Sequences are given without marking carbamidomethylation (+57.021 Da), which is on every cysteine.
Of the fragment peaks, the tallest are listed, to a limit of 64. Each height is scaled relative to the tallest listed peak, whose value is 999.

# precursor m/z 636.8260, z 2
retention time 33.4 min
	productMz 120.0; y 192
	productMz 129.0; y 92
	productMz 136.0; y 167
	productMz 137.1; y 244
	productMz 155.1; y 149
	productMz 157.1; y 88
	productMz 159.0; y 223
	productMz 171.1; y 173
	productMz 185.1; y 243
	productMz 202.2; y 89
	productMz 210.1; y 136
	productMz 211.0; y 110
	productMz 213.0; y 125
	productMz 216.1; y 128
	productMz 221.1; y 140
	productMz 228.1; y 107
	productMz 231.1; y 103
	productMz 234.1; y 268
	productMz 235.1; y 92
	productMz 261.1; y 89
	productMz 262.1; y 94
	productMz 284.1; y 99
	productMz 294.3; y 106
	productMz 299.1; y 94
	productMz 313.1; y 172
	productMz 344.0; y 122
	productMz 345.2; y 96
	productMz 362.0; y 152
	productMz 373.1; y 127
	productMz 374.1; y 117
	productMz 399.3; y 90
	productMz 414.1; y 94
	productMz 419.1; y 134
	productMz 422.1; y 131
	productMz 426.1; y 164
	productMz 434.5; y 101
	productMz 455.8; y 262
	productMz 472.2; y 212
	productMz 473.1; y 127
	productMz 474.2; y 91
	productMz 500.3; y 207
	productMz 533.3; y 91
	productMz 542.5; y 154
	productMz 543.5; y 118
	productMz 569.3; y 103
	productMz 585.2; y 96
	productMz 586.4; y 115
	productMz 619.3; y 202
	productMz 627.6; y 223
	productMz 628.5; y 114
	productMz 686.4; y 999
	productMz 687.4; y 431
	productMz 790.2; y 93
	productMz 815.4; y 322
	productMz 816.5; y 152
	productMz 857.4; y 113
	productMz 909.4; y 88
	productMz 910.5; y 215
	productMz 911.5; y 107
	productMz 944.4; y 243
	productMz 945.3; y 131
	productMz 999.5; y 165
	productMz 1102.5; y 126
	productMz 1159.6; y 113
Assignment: LGGTEEPYIQR[+10.0083] [confident]
Mods: a heavy SILAC label on R11
Theoretical neutral mass: 1271.6385 Da
Mass error: -0.9 ppm
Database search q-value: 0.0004
Order not fixed by the main ion series: P7-Y8
Fragment matches: 686.4 y5, 687.4 y5+i, 815.4 y6, 944.4 y7, 185.1 y1, 627.6 precursor-H2O^2, 171.1 b2, 313.1 y2, 136.0 imm(Y), 426.1 y3, 816.5 y6+i, 210.1 b3-H2O, 945.3 y7+i, 1102.5 y9, 1159.6 y10, 228.1 b3, 569.3 b6-H2O

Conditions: Biological source: Saccharomyces cerevisiae. The study asks whether the conserved aspartic protease Ddi1 helps repair DNA-protein crosslinks in budding yeast. Chromatin from yeast lacking WSS1 and DDI1, complemented with either wild-type DDI1 or the protease-dead ddi1-D220A and treated with hydroxyurea, was compared by SILAC proteomics. The sample: material: chromatin fraction. Digested with trypsin. These are HCD spectra acquired on Orbitrap Fusion. Fragment tolerance: 0.5 m/z.